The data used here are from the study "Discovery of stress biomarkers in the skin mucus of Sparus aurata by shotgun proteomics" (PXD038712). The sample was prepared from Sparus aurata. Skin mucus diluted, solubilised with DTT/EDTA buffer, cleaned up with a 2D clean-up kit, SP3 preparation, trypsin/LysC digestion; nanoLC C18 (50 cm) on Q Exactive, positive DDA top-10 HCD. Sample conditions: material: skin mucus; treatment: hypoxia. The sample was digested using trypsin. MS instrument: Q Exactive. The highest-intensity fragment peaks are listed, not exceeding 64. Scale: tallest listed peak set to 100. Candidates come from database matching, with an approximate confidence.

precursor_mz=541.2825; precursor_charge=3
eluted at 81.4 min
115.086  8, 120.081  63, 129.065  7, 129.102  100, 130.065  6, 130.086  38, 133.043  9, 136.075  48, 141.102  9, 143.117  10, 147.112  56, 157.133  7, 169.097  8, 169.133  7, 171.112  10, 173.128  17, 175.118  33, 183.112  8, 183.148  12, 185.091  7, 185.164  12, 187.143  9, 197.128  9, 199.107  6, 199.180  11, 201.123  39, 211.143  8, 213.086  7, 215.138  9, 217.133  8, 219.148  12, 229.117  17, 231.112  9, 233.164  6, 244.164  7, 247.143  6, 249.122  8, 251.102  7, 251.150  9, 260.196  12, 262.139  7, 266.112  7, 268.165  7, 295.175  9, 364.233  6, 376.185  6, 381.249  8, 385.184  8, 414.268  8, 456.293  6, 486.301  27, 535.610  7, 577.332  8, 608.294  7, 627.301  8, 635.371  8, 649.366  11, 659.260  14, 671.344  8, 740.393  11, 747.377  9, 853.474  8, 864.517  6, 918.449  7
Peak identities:
- 147.112: y1+
- 260.196: y2+
- 635.371: y5+
- 864.517: y7+
- 747.377: y13++
- 659.260: b6+
- 608.294: b11++
- 129.102: y1-H2O+
- 130.086: y1-NH3+
- 169.097: b2-NH3+
- 535.610: p-NH3+++
- 376.185: internal LDF
- 120.081: imm. F
Call: KGDQDDVTKLDFLK [fairly high]
Mods: none
Chemical formula: C71H116N18O25
Matched intensity: 38%
Backbone bonds with an ion: 7 of 13
Species: Sparus aurata
Residues whose order the peaks leave open: G2-D6, T8-K9, L10-D11